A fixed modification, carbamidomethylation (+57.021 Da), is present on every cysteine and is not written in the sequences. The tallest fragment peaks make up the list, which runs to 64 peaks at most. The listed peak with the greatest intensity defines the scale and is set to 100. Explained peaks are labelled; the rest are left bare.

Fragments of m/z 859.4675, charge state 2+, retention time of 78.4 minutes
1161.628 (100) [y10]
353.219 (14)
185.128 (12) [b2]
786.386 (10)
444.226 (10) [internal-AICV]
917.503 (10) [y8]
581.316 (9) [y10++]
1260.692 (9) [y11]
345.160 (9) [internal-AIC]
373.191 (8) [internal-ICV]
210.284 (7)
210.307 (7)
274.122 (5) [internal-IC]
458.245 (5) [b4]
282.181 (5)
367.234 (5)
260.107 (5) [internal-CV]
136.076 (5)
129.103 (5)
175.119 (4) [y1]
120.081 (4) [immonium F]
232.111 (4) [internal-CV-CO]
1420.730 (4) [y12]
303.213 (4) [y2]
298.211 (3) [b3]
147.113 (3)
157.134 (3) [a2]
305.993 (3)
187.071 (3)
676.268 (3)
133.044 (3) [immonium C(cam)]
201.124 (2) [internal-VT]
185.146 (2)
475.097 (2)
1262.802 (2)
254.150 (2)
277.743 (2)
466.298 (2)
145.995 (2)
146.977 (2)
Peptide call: IAICVPFGVTEVEKR
Match confidence: firm, 99%
Other contenders: n/a
Formula: C77H128N20O22S | Theoretical neutral mass: 1716.9233 Da | Mass error: -1.6 ppm | Bond coverage: 7 of 14 | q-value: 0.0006 | Neutral mass: 1716.920 Da | Residues whose order the peaks leave open: I1-A2, P6-F7, G8-E13

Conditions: Species sampled: Clostridioides difficile 630. Recorded for this sample: strain: 630; material: spores; extract: total spore proteins, urea 8 M. Proteolytic enzyme: trypsin. Setup: Q Exactive HF, HCD.